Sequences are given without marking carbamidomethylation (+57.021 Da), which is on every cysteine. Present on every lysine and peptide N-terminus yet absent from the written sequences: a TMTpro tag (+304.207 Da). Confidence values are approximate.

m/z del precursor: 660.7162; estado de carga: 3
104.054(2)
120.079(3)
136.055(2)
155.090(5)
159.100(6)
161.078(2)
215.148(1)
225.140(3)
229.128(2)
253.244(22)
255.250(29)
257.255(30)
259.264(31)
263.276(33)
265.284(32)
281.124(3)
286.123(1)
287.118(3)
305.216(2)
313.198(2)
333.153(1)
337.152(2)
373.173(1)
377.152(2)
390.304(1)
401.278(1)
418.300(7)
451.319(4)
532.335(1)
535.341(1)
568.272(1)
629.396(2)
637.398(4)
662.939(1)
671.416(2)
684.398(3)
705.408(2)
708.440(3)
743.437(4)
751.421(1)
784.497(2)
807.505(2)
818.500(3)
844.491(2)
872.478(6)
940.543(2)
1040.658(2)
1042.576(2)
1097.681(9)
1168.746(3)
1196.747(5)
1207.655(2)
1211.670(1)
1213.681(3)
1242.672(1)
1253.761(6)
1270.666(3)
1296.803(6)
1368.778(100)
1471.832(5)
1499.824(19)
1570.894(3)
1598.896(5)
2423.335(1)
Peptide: LPGGNEIGMVAWK (prob. 90%)
Molecular formula: C78[13C]14H148N18[15N]4O23S | Share of listed intensity explained: 8% | Bonds covered: 9 of 12 | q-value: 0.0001 | Protein match: Acetyl-CoA carboxylase 1 (Acaca, A0A8C2N3F7) | Observed mass: 1979.127 Da | Order not fixed by the main ion series: P2-G4, I7-G8
Annotation:
b1: 418.300
b6: 872.478
y2: 637.398
b5: 743.437
y1: 451.319
y3: 708.440
intact tag: 305.216
b4: 629.396
y4: 807.505
imm. M: 104.054
b8: 1042.576
a1: 390.304

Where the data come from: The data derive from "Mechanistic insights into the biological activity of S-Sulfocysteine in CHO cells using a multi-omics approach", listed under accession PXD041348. The sample is from Cricetulus griseus. Conditions of this sample: run type: fraction series; strain: CHO-K1 GS; material: cells; extract: tryptic peptides, high pH reversed-phase fraction; fraction: fraction 4. The digest was prepared with trypsin. Source instrument: timsTOF Pro.